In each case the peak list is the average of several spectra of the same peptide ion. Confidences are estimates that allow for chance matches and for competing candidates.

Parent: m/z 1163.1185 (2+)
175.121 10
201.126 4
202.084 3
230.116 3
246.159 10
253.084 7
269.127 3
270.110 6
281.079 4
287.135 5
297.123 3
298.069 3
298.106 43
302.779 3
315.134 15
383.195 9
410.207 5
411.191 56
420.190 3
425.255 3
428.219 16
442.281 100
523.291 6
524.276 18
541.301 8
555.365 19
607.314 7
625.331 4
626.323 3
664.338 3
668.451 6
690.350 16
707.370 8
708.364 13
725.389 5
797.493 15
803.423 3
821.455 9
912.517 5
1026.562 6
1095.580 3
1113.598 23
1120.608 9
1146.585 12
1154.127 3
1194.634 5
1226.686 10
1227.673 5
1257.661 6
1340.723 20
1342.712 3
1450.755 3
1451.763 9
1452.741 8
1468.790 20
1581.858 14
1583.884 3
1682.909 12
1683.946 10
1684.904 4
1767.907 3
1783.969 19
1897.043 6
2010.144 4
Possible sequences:
1. [Carboxymethyl]-QELLTTLQNLSNDELLPVAR - 99%
Intensity explained: 67%; Protein: Phosphoenolpyruvate carboxylase (ppc, P00864); Location: 54-73
Annotation: 442.281 [y4] | 411.191 [b3-H2O] | 298.106 [b2-H2O] | 1113.598 [y10] | 1340.723 [y12] | 1468.790 [y13] | 555.365 [y5] | 1783.969 [y16] | 524.276 [b4-H2O] | 797.493 [y7] | 1581.858 [y14] | 1682.909 [y15] | 1226.686 [y11] | 175.121 [y1] | 246.159 [y2] | 1451.763 [y13-NH3] | 668.451 [y6] | 1026.562 [y9] | 1897.043 [y17] | 1227.673 [y11 isotope] | 1194.634 [b10-H2O] | 912.517 [y8] | 625.331 [b5-H2O] | 201.126 [internal LS] | 2010.144 [y18] | 425.255 [y4-NH3] | 1095.580 [y10-H2O] | 1154.127 [prec-H2O²⁺] | 1450.755 [y13-H2O] | 202.084 [internal SN] | 626.323 [b5-H2O isotope]

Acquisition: Species: Escherichia coli. Frag. method: HCD.